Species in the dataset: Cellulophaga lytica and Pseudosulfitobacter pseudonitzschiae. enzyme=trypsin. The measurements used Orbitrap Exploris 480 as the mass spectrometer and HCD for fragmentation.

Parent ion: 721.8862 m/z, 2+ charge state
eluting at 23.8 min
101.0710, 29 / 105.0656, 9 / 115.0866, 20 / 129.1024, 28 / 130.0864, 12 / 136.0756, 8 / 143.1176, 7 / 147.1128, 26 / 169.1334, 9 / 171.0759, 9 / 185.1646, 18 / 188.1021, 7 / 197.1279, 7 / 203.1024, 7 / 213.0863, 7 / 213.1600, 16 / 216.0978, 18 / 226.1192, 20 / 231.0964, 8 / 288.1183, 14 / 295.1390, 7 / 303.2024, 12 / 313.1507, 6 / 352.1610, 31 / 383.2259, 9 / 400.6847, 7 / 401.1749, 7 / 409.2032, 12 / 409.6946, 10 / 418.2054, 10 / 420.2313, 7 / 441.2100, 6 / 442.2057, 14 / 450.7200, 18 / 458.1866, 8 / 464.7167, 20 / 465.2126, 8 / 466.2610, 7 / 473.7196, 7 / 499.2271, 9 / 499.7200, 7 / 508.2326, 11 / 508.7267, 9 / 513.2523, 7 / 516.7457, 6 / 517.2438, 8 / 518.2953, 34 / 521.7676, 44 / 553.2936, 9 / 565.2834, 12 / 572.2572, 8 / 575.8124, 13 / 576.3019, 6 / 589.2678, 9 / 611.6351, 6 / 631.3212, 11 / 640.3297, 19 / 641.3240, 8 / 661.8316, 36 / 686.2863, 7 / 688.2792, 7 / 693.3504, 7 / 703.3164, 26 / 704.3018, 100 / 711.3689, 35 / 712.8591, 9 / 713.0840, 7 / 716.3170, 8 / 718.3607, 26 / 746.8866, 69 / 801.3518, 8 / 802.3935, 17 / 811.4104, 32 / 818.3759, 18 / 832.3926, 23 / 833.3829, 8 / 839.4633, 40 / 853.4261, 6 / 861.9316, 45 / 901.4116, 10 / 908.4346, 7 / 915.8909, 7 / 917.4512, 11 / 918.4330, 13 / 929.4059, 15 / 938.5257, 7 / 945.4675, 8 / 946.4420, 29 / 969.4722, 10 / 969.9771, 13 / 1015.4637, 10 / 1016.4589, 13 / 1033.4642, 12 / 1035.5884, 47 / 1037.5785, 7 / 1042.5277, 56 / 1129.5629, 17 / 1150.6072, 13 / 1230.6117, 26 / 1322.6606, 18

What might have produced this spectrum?
* VLTSPLNSGGDINR (0.99)

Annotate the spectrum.
y10 = 1042.5277; y10++ = 521.7676; y12 = 1230.6117; y8 = 832.3926; a2 = 185.1646; y11 = 1129.5629; b2 = 213.1600; y11++ = 565.2834; y6 = 631.3212; b4-H2O = 383.2259; y9 = 945.4675; y10-NH3++ = 513.2523